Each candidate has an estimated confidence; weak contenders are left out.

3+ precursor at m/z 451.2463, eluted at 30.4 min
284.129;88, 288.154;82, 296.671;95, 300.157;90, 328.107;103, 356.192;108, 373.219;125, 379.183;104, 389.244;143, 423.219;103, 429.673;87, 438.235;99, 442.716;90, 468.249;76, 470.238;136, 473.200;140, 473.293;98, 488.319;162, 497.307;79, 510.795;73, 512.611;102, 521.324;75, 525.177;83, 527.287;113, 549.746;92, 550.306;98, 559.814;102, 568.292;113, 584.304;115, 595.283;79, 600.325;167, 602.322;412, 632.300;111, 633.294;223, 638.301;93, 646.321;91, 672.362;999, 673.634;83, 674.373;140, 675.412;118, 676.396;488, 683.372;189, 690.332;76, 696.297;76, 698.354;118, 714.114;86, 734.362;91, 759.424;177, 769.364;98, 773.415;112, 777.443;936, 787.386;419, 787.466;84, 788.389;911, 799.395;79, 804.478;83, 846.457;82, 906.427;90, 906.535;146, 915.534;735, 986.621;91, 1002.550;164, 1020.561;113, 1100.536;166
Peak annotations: 389.244 -> y3, 488.319 -> y4, 676.396 -> y6, 777.443 -> y7, 1020.561 -> y9, 510.795 -> y9++, 759.424 -> y7-H2O, 1002.550 -> y9-H2O, 550.306 -> y10-H2O++, 288.154 -> int. STV
Proposed sequence: YAPDKTSTVLTR, probability 90%
Formula: C59H98N16O20
Calculated monoisotopic mass: 1350.7143 Da
Mass error: +2.0 ppm
Cleavages seen: 5 of 11
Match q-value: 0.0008
Organism: Homo sapiens
Neutral mass: 1350.717 Da
Order not fixed by the main ion series: Y1-P3, D4-K5, S7-T8, L10-R12

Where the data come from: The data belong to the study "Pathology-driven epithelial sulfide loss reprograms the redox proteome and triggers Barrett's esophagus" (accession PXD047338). The sample comes from Homo sapiens. Recorded for this sample: material: esophageal biopsy. Protease for the digest: trypsin. The peptides were measured on timsTOF Pro 2.